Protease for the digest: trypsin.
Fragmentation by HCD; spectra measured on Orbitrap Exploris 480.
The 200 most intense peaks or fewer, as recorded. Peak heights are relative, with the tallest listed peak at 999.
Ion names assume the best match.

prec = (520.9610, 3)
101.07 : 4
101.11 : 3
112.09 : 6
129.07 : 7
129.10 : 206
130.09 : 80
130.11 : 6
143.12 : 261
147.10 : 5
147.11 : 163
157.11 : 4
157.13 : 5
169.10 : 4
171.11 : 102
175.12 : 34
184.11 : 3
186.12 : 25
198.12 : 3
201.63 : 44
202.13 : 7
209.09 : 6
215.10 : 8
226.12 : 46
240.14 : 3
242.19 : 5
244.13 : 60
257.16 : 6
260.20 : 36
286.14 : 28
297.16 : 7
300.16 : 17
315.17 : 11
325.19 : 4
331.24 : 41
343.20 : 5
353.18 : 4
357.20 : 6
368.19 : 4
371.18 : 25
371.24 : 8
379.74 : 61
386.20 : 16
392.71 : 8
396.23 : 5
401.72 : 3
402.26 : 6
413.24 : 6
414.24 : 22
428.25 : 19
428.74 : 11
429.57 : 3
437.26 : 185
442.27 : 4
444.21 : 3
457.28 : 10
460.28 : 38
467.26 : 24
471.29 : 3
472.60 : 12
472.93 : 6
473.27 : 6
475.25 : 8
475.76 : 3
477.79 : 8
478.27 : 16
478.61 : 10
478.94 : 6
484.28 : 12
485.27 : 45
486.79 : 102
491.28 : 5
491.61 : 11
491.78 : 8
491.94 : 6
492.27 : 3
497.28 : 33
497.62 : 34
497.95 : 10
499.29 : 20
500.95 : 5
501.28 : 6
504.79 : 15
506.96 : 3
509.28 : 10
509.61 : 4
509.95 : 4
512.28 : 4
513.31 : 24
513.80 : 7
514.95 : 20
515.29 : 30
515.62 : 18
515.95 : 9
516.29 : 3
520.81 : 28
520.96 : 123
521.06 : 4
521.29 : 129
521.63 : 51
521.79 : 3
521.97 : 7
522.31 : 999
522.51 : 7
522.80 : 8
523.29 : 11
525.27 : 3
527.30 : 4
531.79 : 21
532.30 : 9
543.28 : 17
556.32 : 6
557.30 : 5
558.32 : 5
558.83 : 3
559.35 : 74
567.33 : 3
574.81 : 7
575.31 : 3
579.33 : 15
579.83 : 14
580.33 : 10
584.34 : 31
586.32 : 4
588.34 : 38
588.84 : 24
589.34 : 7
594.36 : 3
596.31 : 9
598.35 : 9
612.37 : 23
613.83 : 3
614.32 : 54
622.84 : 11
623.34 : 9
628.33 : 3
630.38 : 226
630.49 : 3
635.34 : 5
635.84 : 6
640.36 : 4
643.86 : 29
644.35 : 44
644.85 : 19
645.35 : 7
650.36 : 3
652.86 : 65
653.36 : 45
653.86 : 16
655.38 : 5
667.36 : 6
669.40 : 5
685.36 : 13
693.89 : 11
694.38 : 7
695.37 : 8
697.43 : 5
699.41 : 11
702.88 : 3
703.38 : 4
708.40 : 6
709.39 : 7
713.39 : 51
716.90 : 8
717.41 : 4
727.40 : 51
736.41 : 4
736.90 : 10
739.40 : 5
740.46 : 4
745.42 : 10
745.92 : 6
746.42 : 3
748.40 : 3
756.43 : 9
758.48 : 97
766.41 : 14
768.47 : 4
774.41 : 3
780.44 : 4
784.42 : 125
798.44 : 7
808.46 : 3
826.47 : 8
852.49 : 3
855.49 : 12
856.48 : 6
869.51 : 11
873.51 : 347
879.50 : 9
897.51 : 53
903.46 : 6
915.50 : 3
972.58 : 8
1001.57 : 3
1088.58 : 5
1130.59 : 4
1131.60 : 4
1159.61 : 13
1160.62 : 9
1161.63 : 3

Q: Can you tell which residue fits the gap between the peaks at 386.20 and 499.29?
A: The separation is 113.09, consistent with leucine or isoleucine (L/I) at residue mass 113.08.

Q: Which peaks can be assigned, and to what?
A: 101.07 is a2 | 101.11 is imm K | 112.09 is imm R-17 | 129.07 is b2 | 157.11 is y1-18 | 175.12 is y1 | 201.63 is y3^2 | 202.13 is y3^2 isotope | 240.14 is b3-17 | 257.16 is b3 | 368.19 is b4-18 | 386.20 is b4 | 392.71 is y6-18^2 | 401.72 is y6^2 | 402.26 is y3 | 471.29 is a5 | 475.25 is y7^2 | 475.76 is y7^2 isotope | 478.27 is y11^3 | 478.61 is y11^3 isotope | 478.94 is y11^3 2nd isotope | 497.28 is y12^3 | 497.62 is y12^3 isotope | 497.95 is y12^3 2nd isotope | 499.29 is b5 | 514.95 is parent-18^3 | 515.29 is parent-18^3 isotope | 515.62 is parent-18^3 2nd isotope | 515.95 is parent-18^3 3rd isotope | 520.96 is parent^3 | 521.29 is parent^3 isotope | 521.63 is parent^3 2nd isotope | 522.80 is b9^2 | 531.79 is y8^2 | 532.30 is y8^2 isotope | 579.33 is y9-18^2 | 588.34 is y9^2 | 588.84 is y9^2 isotope | 589.34 is y9^2 2nd isotope | 594.36 is b6-18 | 612.37 is b6 | 643.86 is y10-18^2 | 644.35 is y10-17^2 | 644.85 is y10-17^2 isotope | 645.35 is y10-17^2 2nd isotope | 652.86 is y10^2 | 653.36 is y10^2 isotope | 653.86 is y10^2 2nd isotope | 685.36 is b12-17^2 | 693.89 is b12^2 | 694.38 is b12^2 isotope | 708.40 is y11-17^2 | 716.90 is y11^2 | 717.41 is y11^2 isotope | 736.41 is y12-18^2 | 736.90 is y12-17^2 | 745.42 is y12^2 | 745.92 is y12^2 isotope | 746.42 is y12^2 2nd isotope | 784.42 is y6-18 | 1159.61 is b10 | 1160.62 is b10 isotope | 1161.63 is b10 2nd isotope

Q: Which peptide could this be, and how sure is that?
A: AGKEIIFREDARR, probability 99%